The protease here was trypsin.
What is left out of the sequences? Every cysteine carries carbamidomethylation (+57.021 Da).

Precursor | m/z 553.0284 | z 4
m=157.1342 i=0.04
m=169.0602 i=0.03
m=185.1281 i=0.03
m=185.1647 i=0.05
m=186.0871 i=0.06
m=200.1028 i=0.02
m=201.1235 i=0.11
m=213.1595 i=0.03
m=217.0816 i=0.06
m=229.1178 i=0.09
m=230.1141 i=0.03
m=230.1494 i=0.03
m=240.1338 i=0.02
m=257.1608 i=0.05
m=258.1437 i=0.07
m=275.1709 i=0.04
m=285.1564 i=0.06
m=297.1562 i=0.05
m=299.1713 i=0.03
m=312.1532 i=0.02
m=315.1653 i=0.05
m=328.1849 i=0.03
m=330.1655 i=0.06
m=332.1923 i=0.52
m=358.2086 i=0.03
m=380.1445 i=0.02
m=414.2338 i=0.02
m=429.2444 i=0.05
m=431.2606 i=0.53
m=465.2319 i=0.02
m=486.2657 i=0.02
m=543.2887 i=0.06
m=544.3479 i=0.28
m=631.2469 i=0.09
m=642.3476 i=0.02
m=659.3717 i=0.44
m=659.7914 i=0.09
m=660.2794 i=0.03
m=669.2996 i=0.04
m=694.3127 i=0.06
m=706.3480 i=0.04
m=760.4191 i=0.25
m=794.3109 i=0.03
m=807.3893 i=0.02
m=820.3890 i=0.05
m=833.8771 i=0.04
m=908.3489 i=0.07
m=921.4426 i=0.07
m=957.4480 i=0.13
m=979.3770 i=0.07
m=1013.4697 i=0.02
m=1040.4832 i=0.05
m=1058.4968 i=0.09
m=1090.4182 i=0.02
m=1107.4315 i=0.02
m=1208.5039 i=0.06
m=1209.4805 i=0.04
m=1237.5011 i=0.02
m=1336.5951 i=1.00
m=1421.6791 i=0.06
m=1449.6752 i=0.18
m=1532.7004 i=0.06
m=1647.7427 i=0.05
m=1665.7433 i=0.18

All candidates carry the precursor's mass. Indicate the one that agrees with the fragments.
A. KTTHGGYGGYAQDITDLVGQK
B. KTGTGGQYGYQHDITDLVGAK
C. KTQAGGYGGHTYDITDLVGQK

Best fit: C

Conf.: 0.99
Fragment assignments:
m/z 185.1647: int LV-CO
m/z 186.0871: int GQ
m/z 200.1028: int QA
m/z 201.1235: int DI-CO
m/z 213.1595: int LV
m/z 217.0816: int TD
m/z 229.1178: int DI
m/z 230.1141: int TQ
m/z 230.1494: b2
m/z 257.1608: y2-H2O
m/z 258.1437: y2-NH3
m/z 275.1709: y2
m/z 285.1564: int VGQ
m/z 312.1532: int DIT-H2O
m/z 315.1653: y3-NH3
m/z 328.1849: int DLV
m/z 330.1655: int DIT
m/z 332.1923: y3
m/z 358.2086: b3
m/z 380.1445: int TYD
m/z 414.2338: y4-NH3
m/z 429.2444: b4
m/z 431.2606: y4
m/z 486.2657: b5
m/z 543.2887: b6
m/z 544.3479: y5
m/z 642.3476: y6-NH3
m/z 659.3717: y6
m/z 659.7914: b13-H2O^2
m/z 660.2794: b13-NH3^2
m/z 706.3480: b7
m/z 760.4191: y7
m/z 820.3890: b9
m/z 957.4480: b10
m/z 1040.4832: b11-H2O
m/z 1058.4968: b11
m/z 1336.5951: b13
m/z 1421.6791: a14
m/z 1449.6752: b14
m/z 1532.7004: b15-H2O
m/z 1647.7427: b16-H2O
m/z 1665.7433: b16